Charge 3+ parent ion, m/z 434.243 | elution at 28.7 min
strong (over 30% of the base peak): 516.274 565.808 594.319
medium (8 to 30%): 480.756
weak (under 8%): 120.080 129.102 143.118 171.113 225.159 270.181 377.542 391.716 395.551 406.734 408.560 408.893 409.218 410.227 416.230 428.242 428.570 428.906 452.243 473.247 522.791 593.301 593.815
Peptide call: LGVAGLREAC(+57.02)VR 90%
Formula: C54H97N19O16S; Theoretical neutral mass: 1299.7081 Da; Explained intensity: 88%; Cleavages seen: 5 of 11; Measured neutral mass: 1299.707 Da; Order not shown by the fragments: L6-R12
Explained peaks: 452.243 -> y7^2; 480.756 -> y8^2; 516.274 -> y9^2; 565.808 -> y10^2; 377.542 -> y10^3; 594.319 -> y11^2; 171.113 -> b2; 270.181 -> b3; 143.118 -> a2; 428.242 -> precursor-H2O^3; 428.570 -> precursor-NH3^3

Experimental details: Experimental condition: run type: standard. Precursor fragmentation: HCD. These are synthetic peptides, not a digest.